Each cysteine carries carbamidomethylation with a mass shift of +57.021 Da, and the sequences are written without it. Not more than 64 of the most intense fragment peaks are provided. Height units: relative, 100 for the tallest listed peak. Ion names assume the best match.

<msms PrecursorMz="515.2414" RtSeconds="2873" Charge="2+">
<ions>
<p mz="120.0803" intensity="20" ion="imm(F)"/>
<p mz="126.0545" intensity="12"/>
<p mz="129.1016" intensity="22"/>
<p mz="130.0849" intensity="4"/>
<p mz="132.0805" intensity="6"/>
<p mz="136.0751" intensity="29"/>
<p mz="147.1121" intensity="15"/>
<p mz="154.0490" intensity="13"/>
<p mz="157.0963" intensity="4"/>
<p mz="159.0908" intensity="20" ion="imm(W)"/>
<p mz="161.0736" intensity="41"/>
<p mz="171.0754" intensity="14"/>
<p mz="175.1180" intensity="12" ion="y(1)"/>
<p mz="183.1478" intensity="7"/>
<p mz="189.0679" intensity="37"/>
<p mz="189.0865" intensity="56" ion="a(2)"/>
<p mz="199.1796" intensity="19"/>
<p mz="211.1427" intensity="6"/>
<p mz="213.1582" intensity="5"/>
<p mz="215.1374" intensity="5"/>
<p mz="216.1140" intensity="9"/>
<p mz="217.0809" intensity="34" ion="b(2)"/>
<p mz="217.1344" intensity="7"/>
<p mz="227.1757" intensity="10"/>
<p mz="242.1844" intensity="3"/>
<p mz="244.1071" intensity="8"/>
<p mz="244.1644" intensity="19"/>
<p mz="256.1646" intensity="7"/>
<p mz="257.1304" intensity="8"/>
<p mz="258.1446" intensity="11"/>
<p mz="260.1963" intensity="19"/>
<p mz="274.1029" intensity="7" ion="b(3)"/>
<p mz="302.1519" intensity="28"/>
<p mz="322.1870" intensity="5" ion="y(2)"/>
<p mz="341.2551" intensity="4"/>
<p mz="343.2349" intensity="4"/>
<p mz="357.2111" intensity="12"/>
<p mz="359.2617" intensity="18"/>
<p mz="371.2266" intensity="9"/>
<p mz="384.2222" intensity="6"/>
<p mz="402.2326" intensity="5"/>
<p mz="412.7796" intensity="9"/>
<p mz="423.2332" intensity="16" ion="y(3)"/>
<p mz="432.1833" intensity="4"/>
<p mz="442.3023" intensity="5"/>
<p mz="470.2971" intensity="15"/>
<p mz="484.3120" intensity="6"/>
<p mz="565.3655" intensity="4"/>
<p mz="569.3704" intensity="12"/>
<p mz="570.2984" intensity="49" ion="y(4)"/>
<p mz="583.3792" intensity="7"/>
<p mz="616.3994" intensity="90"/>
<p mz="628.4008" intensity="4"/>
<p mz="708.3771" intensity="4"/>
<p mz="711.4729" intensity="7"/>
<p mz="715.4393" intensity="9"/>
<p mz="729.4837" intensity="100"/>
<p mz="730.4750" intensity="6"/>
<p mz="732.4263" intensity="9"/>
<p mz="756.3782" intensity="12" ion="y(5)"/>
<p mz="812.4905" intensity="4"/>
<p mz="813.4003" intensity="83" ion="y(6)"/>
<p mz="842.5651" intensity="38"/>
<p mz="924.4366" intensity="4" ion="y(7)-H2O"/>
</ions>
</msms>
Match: SEGWFTFR, 99%
Modifications: none
Theoretical neutral mass: 1028.4716 Da
Explained intensity: 30%
Bond coverage: 6 of 7
Protein match: Thialysine N-epsilon-acetyltransferase (D2023.4, O17731)
Measured neutral mass: 1028.468 Da
Order not fixed by the main ion series: S1-E2

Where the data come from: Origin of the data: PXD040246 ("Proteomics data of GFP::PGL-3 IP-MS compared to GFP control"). Species: Caenorhabditis elegans. Sample conditions: material: embryos; treatment: heat stress (26 °C); extract: GFP-Trap immunoprecipitation. Digestion enzyme: trypsin. The instrument was Orbitrap Exploris 480, and the fragmentation method was HCD.